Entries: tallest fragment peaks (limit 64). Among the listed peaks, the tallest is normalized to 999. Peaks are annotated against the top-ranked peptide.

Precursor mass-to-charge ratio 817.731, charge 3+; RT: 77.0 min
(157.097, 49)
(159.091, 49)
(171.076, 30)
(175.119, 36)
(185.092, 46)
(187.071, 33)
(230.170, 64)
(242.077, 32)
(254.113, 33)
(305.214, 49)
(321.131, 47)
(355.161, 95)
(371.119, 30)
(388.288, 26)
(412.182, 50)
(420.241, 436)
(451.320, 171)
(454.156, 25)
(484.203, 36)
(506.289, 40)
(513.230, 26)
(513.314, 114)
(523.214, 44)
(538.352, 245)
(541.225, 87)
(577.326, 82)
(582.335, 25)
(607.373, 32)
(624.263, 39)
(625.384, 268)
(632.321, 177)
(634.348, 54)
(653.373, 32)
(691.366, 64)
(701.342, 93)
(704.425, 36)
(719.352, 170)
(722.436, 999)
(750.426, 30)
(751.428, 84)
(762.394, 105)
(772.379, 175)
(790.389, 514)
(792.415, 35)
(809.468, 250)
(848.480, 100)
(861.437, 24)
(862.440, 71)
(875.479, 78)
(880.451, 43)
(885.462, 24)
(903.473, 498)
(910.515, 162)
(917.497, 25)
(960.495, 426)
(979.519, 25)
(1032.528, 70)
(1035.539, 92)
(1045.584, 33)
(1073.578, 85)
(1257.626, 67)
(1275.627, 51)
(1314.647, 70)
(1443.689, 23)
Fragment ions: y1 +K(tmtpro) at 451.320; y2 +S at 538.352; y3 +S at 625.384; y4 +P at 722.436; y5 +S at 809.468; y6 +T at 910.515; b1 +(tmtpro)-D at 420.241; b3 +PD at 632.321; b4 +S at 719.352; b5 +A at 790.389; b6 +L at 903.473; b7 +G at 960.495; b8 +I at 1073.578; y3-H2O at 607.373; y4-H2O at 704.425; b4-H2O at 701.342; b5-H2O at 772.379; b6-H2O at 885.462; b10-H3PO4 at 1257.626; b11-H3PO4 at 1314.647; b12-H3PO4 at 1443.689; a5 at 762.394; a6 at 875.479; a8 at 1045.584; internal SP-CO at 157.097; internal SP at 185.092; internal GE at 187.071; tag ion at 305.214
Likeliest peptide: (tmtpro)-DPDSALGIS(ph)DGETSPSSK(tmtpro)
Match confidence: very high, 99%
Formula: C87[13C]14H166N21[15N]4O42P | Monoisotopic mass: 2450.1711 Da | Source protein: Cordon-bleu protein-like 1 (Cobll1, Q3UMF0)

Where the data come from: Sample species: Mus musculus. Recorded for this sample: material: chondrocytes; extract: phosphopeptide enriched (Fe-NTA); fraction: 10. Proteins were proteolysed with trypsin. Mass spectrometer used: Orbitrap Fusion Lumos.